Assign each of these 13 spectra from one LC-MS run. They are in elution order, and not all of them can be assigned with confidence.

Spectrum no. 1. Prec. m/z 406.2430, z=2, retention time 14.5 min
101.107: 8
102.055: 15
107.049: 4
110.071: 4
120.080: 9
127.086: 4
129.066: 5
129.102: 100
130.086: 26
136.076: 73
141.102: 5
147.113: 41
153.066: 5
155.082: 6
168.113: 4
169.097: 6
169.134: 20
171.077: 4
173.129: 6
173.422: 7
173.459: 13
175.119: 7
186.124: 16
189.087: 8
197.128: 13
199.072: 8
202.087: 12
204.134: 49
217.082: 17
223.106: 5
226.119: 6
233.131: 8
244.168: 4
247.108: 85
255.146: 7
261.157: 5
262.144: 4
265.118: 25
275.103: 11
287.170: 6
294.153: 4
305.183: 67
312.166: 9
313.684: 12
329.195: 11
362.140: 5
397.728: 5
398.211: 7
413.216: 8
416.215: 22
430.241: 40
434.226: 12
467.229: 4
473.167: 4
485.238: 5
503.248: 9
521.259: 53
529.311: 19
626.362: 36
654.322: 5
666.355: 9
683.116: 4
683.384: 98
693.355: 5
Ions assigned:
175.119 → y1
329.195 → y3
430.241 → y4
529.311 → y5
626.362 → y6
313.684 → y6++
683.384 → y7
186.124 → b2
255.146 → y2-NH3
312.166 → y3-NH3
413.216 → y4-NH3
666.355 → y7-NH3
168.113 → b2-H2O
169.097 → b2-NH3
262.144 → b6-NH3++
101.107 → a1
397.728 → precursor-NH3++
Proposed sequence: KGPVTGPR
How sure: firm
Calculated mass: 810.4712 Da | Bond coverage: 6 of 7

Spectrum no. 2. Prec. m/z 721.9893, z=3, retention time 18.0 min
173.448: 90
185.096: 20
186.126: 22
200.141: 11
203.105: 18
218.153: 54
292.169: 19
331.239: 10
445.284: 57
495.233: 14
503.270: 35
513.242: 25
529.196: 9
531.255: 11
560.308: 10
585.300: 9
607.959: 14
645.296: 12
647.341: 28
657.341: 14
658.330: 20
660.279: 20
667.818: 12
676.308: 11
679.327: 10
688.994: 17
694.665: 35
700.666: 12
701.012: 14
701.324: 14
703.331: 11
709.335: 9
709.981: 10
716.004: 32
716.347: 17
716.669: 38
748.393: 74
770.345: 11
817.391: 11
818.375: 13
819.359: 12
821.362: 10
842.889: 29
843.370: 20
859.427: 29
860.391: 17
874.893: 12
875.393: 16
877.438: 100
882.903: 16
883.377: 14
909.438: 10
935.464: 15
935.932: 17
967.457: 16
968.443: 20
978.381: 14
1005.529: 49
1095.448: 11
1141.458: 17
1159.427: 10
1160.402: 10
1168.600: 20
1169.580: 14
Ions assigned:
218.153 → y2
331.239 → y3
445.284 → y5
560.308 → y6
647.341 → y7
748.393 → y8
877.438 → y9
1005.529 → y10
503.270 → y10++
1168.600 → y11
874.893 → y16++
967.457 → y18++
531.255 → b5
200.141 → y2-H2O
859.427 → y9-H2O
842.889 → y16-CH4SO++
513.242 → b5-H2O
660.279 → b6-H2O
978.381 → b9-H2O
1095.448 → b10-CH4SO
1141.458 → b10-H2O
203.105 → a2
700.666 → precursor-CH4SO+++
716.004 → precursor-H2O+++
875.393 → y16++ iso1
Proposed sequence: ETGKDM[+15.9949]C[+57.0215]SAYKETSDGGLAK
How sure: firm
Calculated mass: 2162.9460 Da | Bond coverage: 12 of 19

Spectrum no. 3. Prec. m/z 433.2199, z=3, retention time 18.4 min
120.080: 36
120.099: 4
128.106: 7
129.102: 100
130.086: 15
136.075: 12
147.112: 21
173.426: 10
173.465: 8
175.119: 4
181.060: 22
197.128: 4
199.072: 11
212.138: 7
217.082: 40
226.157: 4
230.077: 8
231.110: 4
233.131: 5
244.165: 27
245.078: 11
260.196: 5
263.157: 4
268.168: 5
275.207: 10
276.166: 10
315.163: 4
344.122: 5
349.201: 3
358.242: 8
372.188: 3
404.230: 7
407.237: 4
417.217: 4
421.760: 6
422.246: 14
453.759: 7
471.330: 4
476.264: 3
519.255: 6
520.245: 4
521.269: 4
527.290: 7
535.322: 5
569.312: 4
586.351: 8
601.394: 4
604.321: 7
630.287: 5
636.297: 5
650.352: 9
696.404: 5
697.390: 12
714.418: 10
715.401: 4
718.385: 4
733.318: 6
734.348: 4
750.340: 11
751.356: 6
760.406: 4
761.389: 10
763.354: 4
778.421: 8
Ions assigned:
147.112 → y1
275.207 → y2
422.246 → y3
535.322 → y4
268.168 → y4++
650.352 → y5
778.421 → y6
453.759 → y7++
527.290 → y8++
245.078 → b2
520.245 → b4
129.102 → y1-H2O
130.086 → y1-NH3
471.330 → y4-CH4SO
714.418 → y6-CH4SO
760.406 → y6-H2O
761.389 → y6-NH3
421.760 → y7-CH4SO++
630.287 → b5-H2O
217.082 → a2
372.188 → internal-KQD
404.230 → internal-FKQ
519.255 → internal-FKQD
120.080 → Imm-F
Proposed sequence: DEFKQDLM[+15.9949]KK
How sure: firm
Calculated mass: 1296.6384 Da | Bond coverage: 8 of 9

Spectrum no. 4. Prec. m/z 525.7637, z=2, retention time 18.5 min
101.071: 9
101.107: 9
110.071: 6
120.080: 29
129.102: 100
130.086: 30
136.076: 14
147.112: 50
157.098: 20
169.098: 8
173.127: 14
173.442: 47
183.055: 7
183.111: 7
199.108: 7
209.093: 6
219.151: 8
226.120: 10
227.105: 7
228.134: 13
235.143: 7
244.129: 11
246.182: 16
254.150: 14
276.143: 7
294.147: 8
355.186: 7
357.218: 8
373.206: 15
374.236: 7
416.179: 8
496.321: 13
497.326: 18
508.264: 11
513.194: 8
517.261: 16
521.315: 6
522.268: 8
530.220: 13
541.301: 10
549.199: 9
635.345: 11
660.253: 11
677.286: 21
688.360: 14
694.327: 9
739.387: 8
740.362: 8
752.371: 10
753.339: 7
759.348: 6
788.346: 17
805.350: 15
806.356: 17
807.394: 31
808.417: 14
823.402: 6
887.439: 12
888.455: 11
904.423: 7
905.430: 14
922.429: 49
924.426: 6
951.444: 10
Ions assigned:
147.112 → y1
246.182 → y2
374.236 → y3
521.315 → y4
635.345 → y5
807.394 → y7
922.429 → y8
244.129 → b2
416.179 → b4
530.220 → b5
677.286 → b6
805.350 → b7
904.423 → b8
129.102 → y1-H2O
130.086 → y1-NH3
357.218 → y3-NH3
226.120 → b2-H2O
227.105 → b2-NH3
513.194 → b5-NH3
660.253 → b6-NH3
101.107 → a1
517.261 → precursor-NH3++
228.134 → internal-QV
101.071 → Imm-Q
120.080 → Imm-F
Proposed sequence: KDGDNFQVK
How sure: firm
Calculated mass: 1049.5142 Da | Bond coverage: 7 of 8

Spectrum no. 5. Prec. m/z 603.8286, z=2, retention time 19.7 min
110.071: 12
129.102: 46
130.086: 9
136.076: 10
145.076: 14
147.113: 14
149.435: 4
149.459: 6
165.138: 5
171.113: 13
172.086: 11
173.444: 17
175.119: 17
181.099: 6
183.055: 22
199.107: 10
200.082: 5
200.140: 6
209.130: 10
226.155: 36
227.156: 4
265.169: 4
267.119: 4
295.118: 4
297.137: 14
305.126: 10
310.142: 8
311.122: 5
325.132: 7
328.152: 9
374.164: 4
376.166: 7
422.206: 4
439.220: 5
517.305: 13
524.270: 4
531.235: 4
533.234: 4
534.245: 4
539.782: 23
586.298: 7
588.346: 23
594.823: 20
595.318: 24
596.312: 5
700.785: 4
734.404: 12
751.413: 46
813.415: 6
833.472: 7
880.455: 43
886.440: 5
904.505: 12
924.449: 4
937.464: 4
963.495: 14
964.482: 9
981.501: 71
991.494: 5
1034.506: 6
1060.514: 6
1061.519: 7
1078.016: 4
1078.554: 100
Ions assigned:
175.119 → y1
517.305 → y4
588.346 → y5
751.413 → y6
880.455 → y7
981.501 → y8
1078.554 → y9
539.782 → y9++
226.155 → b2
963.495 → y8-H2O
964.482 → y8-NH3
1061.519 → y9-NH3
209.130 → b2-NH3
439.220 → b4-NH3
594.823 → precursor-H2O++
595.318 → precursor-NH3++
171.113 → internal-PT-CO
181.099 → internal-PT-H2O
199.107 → internal-PT
310.142 → internal-PTE-H2O
328.152 → internal-PTE
136.076 → Imm-Y
227.156 → b2 iso1
Proposed sequence: KPTEYATQLR
How sure: firm
Calculated mass: 1205.6404 Da | Bond coverage: 7 of 9

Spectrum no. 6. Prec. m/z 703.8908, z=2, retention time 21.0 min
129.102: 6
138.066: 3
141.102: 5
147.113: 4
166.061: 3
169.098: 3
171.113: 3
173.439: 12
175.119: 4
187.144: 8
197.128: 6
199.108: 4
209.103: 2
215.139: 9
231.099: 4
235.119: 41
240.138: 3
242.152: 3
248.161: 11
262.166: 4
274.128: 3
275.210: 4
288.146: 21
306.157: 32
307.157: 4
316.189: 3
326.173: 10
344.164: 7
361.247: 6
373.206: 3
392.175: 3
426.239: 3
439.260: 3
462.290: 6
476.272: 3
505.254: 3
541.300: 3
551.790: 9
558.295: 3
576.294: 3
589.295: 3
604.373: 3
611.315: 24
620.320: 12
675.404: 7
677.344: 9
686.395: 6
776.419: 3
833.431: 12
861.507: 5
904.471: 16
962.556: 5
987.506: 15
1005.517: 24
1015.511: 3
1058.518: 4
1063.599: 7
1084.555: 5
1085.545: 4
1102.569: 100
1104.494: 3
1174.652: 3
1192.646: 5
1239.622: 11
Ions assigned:
147.113 → y1
275.210 → y2
604.373 → y5
675.404 → y6
861.507 → y8
962.556 → y9
1063.599 → y10
1192.646 → y11
215.139 → b2
129.102 → y1-H2O
1174.652 → y11-H2O
197.128 → b2-H2O
326.173 → b3-H2O
187.144 → a2
316.189 → a3
Proposed sequence: ITETTSVASIEKK
How sure: good
Calculated mass: 1405.7664 Da | Bond coverage: 8 of 12
Probable second peptide in the scan: APHPTAGVTAIGC[+57.0215]R, 2+, precursor 704.36. Ions: b2 169.098, y1 175.119, b3 306.157, y3 392.175, y4 505.254, y5 576.294, y6 677.344, y8 833.431, y9 904.471, y10 1005.517, y11 1102.569

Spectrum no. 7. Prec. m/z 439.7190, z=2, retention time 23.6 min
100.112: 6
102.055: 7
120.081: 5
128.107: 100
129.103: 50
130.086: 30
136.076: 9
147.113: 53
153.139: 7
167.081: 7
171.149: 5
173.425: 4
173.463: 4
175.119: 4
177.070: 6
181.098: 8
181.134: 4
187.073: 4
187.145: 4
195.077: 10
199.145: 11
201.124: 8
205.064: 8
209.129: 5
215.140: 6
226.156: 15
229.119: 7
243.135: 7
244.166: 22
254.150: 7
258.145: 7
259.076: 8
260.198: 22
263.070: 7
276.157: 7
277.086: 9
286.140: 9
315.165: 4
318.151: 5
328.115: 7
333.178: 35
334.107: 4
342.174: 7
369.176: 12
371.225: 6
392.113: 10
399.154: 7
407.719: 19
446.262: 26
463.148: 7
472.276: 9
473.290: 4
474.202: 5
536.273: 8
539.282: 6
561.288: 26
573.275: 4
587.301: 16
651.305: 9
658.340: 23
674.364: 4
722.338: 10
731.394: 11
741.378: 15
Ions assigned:
147.113 → y1
276.157 → y2
333.178 → y3
446.262 → y4
561.288 → y5
731.394 → y7
205.064 → b2
318.151 → b3
129.103 → y1-H2O
130.086 → y1-NH3
258.145 → y2-H2O
315.165 → y3-H2O
254.150 → b3-CH4SO
369.176 → b4-CH4SO
539.282 → b6-CH4SO
177.070 → a2
407.719 → precursor-CH4SO++
286.140 → internal-GLD
102.055 → Imm-E
Proposed sequence: M[+15.9949]GLDIGEK
How sure: firm
Calculated mass: 877.4215 Da | Bond coverage: 7 of 7

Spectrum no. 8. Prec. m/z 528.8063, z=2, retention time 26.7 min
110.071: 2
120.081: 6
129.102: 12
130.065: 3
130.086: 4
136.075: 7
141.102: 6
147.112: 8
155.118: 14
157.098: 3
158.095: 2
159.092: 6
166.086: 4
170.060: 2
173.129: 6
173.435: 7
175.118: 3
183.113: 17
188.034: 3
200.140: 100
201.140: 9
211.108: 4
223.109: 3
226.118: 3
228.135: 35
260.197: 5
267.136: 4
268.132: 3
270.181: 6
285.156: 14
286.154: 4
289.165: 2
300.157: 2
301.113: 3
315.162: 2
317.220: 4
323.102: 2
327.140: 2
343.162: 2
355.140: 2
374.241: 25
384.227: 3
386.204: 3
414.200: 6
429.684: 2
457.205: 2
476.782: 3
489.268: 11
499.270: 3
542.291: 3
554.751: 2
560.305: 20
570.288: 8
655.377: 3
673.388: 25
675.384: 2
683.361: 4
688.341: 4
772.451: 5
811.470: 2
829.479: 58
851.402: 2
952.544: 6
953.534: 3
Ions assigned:
147.112 → y1
260.197 → y2
317.220 → y3
374.241 → y4
489.268 → y5
560.305 → y6
673.388 → y7
772.451 → y8
829.479 → y9
228.135 → b2
285.156 → b3
384.227 → b4
129.102 → y1-H2O
130.086 → y1-NH3
542.291 → y6-H2O
655.377 → y7-H2O
811.470 → y9-H2O
211.108 → b2-NH3
268.132 → b3-NH3
200.140 → a2
157.098 → internal-GV
270.181 → internal-IGV
300.157 → internal-IAD
301.113 → internal-ADGG
343.162 → internal-DGGI
Proposed sequence: NIGVIADGGIK
How sure: firm
Calculated mass: 1055.5975 Da | Bond coverage: 9 of 10

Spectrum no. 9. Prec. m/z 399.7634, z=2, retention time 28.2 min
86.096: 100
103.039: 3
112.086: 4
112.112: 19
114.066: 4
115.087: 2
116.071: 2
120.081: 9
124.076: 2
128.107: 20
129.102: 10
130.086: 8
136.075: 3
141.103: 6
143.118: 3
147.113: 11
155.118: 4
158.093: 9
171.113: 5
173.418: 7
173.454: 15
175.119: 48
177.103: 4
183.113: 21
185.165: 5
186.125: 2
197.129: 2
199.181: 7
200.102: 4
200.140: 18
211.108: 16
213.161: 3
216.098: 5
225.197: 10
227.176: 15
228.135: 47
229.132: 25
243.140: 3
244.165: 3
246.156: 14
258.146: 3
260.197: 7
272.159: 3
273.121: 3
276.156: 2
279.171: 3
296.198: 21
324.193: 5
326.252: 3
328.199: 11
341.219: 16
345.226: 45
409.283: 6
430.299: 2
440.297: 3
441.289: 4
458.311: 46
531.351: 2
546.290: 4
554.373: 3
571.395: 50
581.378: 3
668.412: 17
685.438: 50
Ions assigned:
175.119 → y1
246.156 → y2
345.226 → y3
458.311 → y4
571.395 → y5
685.438 → y6
228.135 → b2
341.219 → b3
158.093 → y1-NH3
229.132 → y2-NH3
328.199 → y3-NH3
440.297 → y4-H2O
554.373 → y5-NH3
668.412 → y6-NH3
211.108 → b2-NH3
324.193 → b3-NH3
200.140 → a2
143.118 → internal-VA-CO
171.113 → internal-VA
185.165 → internal-LV-CO
199.181 → internal-LL-CO
213.161 → internal-LV
227.176 → internal-LL
86.096 → Imm-L/I
112.086 → Imm-R-NH3
Proposed sequence: INLLVAR
How sure: firm
Calculated mass: 797.5123 Da | Bond coverage: 6 of 6

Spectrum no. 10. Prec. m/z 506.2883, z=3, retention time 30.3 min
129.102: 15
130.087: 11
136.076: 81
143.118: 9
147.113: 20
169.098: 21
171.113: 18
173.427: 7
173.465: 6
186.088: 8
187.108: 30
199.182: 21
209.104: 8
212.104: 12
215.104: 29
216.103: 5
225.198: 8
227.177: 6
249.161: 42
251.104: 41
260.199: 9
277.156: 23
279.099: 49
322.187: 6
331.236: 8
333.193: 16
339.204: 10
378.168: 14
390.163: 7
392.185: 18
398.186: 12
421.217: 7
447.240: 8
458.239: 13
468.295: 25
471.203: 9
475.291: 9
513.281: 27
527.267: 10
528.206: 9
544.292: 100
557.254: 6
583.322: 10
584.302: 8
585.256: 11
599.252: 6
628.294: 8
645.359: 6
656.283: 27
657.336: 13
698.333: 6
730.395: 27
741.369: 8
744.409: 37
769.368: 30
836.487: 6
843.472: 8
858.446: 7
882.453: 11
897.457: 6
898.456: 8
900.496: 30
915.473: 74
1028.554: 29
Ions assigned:
147.113 → y1
260.199 → y2
475.291 → y4
836.487 → y7
513.281 → b4
129.102 → y1-H2O
130.087 → y1-NH3
Proposed sequence: RIENPATFITNLK
How sure: good
Calculated mass: 1515.8409 Da | Bond coverage: 5 of 12

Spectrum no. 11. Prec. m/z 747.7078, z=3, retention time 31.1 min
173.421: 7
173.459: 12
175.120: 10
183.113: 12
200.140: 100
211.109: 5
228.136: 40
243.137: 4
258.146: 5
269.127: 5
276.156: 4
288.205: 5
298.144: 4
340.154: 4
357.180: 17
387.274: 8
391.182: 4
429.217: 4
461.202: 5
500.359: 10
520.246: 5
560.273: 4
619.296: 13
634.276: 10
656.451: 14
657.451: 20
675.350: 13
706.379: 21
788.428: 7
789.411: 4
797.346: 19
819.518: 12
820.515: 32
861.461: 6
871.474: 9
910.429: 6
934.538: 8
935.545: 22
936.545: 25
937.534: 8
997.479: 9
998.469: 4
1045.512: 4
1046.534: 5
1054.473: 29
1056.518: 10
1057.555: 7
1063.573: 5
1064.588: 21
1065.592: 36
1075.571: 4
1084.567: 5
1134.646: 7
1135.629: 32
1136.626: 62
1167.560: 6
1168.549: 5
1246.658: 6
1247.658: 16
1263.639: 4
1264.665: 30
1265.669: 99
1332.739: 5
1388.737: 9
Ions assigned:
276.156 → y2
391.182 → y3
634.276 → y5
797.346 → y6
910.429 → y7
1054.473 → y9
1167.560 → y10
675.350 → b6
788.428 → b7
861.461 → b16++
258.146 → y2-H2O
1057.555 → b10-NH3
Proposed sequence: FGKENVINATIGSLYNEDEK
How sure: good
Calculated mass: 2240.0961 Da | Bond coverage: 10 of 19

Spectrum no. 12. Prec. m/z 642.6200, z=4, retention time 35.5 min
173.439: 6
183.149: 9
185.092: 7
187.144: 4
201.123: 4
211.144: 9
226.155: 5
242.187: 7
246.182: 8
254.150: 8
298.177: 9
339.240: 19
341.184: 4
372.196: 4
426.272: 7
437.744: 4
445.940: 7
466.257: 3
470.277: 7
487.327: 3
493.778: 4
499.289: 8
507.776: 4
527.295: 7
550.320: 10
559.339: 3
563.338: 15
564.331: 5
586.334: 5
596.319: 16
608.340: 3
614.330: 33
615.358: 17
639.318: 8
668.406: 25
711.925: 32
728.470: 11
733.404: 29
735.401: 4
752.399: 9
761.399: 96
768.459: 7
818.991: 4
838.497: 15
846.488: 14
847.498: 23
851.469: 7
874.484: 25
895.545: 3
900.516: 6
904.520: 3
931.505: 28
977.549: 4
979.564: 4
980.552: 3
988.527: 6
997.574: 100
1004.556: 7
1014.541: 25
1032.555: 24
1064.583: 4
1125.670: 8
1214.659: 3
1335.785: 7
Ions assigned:
847.498 → y15++
761.399 → b7
874.484 → b8
437.744 → b8++
931.505 → b9
466.257 → b9++
211.144 → b2-NH3
372.196 → b7-H2O++
733.404 → a7
846.488 → a8
Proposed sequence: KVPAAYMLGALFLVAIFNVLFNR
How sure: tentative

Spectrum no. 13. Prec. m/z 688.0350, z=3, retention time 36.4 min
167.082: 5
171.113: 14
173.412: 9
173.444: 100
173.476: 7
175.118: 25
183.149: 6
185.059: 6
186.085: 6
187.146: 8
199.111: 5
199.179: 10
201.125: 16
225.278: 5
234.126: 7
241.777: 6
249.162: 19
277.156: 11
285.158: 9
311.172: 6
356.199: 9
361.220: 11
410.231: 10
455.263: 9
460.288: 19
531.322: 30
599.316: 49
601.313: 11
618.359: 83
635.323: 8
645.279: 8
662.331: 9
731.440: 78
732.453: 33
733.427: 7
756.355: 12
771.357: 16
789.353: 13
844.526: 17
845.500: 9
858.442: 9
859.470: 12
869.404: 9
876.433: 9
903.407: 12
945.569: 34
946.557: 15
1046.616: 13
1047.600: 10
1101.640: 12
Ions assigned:
175.118 → y1
361.220 → y3
460.288 → y4
531.322 → y5
618.359 → y6
731.440 → y7
844.526 → y8
945.569 → y9
1046.616 → y10
171.113 → b2
285.158 → b3
455.263 → b5
756.355 → b8
201.125 → internal-IS
Proposed sequence: VANGIADDM[+15.9949]LTTIISAVSVR
How sure: good
Lower-ranked matches: VANGIADDM[+15.9949]LTTILSAVSVR - speculative
Calculated mass: 2061.0776 Da | Bond coverage: 13 of 19

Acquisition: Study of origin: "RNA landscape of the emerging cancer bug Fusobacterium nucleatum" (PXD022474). The biological material was derived from Fusobacterium nucleatum subsp. nucleatum ATCC 23726. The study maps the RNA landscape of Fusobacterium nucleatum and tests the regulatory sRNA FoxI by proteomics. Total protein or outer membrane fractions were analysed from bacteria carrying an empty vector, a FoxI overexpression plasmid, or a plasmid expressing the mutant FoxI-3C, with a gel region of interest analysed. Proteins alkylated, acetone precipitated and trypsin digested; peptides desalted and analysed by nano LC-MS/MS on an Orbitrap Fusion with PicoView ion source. Sample details: strain: ATCC 23726. Protease: trypsin. The instrument was Orbitrap Fusion, and the fragmentation method was HCD.